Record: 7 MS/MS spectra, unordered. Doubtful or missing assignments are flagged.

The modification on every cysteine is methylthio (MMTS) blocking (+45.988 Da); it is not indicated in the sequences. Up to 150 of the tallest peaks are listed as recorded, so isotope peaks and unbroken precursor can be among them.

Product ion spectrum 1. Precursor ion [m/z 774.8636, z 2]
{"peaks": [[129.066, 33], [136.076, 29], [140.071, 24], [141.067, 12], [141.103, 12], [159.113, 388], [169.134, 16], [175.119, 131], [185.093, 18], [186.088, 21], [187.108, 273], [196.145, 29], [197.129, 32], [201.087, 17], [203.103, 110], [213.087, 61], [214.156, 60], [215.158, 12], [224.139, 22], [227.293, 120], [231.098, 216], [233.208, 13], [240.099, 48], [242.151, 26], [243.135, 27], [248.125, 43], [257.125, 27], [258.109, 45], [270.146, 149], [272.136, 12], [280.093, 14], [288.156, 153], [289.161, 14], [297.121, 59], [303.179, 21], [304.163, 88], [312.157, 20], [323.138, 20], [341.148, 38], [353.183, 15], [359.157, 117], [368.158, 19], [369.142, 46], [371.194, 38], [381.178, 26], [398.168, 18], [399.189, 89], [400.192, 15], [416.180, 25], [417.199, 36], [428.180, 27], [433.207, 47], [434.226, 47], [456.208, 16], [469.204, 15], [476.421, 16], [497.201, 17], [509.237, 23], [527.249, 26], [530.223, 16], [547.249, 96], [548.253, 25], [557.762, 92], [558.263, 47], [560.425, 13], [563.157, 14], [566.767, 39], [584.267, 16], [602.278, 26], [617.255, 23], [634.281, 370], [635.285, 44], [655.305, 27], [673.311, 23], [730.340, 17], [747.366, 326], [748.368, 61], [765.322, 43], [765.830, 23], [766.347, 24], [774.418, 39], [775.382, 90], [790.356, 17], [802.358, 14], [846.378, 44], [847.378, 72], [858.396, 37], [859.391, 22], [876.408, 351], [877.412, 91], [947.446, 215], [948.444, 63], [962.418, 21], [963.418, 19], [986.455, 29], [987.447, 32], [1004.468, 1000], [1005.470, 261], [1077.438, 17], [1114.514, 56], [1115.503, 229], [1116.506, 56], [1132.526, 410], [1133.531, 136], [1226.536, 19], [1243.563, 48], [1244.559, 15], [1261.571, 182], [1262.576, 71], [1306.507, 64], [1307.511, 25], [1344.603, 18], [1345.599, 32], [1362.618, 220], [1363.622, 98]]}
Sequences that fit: not identified

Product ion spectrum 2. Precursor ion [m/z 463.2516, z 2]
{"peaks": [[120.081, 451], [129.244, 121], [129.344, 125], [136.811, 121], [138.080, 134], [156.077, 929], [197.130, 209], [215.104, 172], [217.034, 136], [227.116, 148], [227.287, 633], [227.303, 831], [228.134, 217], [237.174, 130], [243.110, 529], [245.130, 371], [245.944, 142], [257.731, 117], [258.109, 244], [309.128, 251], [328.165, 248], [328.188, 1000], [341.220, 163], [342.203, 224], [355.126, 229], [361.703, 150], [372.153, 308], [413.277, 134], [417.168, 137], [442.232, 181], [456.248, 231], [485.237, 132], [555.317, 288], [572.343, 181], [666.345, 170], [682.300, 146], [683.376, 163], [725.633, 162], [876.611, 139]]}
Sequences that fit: unknown

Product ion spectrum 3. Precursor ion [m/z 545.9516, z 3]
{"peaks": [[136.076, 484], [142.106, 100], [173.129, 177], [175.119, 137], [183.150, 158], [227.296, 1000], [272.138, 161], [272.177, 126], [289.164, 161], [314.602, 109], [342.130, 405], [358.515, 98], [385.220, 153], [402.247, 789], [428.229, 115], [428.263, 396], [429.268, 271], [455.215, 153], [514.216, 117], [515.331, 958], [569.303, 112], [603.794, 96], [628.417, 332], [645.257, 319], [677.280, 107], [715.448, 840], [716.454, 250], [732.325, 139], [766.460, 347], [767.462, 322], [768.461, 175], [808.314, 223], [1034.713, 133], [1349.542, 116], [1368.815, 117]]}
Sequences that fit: no reliable match

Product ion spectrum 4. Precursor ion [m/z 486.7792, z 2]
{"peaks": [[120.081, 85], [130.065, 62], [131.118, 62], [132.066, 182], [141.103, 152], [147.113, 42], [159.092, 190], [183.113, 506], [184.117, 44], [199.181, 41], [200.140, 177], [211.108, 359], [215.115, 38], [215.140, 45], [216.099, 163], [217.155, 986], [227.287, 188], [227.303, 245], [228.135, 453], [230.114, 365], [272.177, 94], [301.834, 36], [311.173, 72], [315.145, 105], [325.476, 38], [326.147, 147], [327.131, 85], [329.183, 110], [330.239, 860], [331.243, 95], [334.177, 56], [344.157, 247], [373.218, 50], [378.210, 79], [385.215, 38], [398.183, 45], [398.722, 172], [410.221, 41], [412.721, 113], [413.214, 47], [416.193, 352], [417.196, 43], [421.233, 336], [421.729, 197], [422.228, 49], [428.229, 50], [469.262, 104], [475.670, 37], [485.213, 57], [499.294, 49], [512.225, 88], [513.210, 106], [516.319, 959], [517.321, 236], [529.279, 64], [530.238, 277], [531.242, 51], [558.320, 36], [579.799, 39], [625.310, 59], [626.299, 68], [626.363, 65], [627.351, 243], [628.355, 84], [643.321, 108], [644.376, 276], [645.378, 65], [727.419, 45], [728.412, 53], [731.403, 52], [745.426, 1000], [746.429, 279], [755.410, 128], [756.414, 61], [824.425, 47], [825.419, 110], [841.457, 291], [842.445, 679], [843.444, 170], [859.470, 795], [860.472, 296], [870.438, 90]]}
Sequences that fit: no confident match

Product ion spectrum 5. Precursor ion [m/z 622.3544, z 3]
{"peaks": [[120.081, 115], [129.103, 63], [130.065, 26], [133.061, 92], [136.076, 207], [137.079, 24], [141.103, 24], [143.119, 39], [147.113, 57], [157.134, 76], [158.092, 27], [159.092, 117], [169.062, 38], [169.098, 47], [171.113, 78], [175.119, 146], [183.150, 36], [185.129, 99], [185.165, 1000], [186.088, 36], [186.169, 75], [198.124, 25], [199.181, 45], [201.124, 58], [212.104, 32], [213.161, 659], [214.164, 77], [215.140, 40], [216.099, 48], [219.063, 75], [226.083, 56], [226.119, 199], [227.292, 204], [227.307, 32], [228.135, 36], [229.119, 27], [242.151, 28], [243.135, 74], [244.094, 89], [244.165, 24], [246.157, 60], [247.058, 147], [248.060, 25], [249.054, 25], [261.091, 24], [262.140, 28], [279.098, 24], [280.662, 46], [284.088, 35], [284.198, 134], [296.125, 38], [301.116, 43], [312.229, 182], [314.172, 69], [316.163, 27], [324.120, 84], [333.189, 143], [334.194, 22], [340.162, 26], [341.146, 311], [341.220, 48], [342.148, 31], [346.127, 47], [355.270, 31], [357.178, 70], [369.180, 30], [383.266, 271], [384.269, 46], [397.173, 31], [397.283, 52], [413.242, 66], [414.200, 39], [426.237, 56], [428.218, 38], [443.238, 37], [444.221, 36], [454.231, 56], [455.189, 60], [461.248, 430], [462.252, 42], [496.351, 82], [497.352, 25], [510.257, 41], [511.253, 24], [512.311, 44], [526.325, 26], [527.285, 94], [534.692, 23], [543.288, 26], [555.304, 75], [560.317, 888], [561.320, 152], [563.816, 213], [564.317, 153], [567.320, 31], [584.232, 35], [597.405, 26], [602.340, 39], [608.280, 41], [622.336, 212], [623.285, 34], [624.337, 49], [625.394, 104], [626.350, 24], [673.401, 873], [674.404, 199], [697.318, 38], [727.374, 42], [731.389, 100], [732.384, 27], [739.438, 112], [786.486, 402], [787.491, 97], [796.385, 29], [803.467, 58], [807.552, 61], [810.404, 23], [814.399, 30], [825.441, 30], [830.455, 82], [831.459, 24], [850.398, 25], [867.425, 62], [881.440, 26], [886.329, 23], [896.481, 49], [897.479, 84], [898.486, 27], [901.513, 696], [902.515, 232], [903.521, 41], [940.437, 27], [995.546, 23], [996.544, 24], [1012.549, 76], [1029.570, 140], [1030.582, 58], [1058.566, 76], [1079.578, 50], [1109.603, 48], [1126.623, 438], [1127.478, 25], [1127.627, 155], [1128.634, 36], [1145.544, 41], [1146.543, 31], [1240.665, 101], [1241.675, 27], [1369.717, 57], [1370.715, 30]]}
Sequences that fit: unknown

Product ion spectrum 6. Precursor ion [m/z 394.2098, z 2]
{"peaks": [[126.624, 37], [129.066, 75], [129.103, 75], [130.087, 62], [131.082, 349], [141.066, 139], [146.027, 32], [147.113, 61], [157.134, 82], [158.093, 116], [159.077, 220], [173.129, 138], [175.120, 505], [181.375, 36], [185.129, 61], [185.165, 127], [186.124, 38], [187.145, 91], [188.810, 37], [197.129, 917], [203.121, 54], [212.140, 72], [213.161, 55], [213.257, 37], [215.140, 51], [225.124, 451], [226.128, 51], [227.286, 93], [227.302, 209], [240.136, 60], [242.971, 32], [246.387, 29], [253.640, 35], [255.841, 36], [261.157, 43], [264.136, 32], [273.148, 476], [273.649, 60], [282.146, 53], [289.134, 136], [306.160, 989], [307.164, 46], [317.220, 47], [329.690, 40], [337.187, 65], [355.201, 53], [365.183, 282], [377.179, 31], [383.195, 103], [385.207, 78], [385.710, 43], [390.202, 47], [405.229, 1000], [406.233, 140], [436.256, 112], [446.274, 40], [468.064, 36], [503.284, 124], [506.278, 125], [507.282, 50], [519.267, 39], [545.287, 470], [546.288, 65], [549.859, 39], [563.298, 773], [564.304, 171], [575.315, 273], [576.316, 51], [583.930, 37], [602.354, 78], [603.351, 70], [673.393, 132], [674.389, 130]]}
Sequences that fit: no confident match

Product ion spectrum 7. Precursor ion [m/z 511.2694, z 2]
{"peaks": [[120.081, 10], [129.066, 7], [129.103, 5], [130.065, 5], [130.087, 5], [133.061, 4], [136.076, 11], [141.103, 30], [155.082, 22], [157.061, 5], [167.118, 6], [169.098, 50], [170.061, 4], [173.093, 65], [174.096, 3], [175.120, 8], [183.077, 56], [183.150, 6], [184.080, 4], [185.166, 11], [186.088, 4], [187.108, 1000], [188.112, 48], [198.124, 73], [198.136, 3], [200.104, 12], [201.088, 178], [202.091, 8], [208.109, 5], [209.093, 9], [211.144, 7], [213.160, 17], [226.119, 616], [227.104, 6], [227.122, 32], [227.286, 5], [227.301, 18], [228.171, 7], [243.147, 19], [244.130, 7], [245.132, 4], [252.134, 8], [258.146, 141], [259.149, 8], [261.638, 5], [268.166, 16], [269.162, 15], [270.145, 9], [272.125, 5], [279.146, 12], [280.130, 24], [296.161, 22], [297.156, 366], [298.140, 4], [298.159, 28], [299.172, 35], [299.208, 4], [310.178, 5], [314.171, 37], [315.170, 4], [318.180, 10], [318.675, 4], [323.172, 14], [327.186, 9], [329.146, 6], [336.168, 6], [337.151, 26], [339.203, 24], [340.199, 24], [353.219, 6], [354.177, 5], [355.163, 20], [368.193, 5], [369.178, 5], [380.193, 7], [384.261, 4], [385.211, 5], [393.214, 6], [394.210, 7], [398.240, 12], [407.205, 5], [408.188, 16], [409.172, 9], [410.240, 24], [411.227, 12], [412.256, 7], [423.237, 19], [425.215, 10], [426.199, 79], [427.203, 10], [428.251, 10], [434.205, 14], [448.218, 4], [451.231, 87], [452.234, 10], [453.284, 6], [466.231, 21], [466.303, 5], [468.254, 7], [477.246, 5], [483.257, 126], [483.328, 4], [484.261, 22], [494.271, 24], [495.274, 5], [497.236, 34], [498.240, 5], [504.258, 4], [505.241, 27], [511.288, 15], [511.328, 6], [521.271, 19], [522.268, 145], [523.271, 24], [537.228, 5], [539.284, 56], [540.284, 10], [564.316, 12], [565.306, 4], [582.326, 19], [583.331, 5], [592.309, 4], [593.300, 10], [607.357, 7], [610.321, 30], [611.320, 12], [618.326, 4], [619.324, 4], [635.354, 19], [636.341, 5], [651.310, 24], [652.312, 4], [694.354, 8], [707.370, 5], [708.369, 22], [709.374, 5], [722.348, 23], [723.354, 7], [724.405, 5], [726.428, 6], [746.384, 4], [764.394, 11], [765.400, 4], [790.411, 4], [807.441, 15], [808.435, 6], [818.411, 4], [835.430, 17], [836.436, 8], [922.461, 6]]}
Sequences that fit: {"VSAIESM(ox)LR": 0.40}
Matched peaks: b2-H2O (169.098), y1 (175.120), b2 (187.108), b2 13C (188.112), b3 (258.146), b3 13C (259.149), y4++ (261.638), int AIE-H2O (296.161), int AIE (314.171), b4-H2O (353.219), y4-H2O (504.258), y4-NH3 (505.241), y4 (522.268), y4 13C (523.271), y5 (651.310), y5 13C (652.312), y6-H2O (746.384), y6 (764.394), y6 13C (765.400), y7-NH3 (818.411), y7 (835.430), y7 13C (836.436), y8 (922.461)

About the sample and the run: Sample species: Arabidopsis thaliana. The proteins had been digested by trypsin. For these measurements the instrument was Orbitrap Exploris 480 and fragmentation was done by HCD.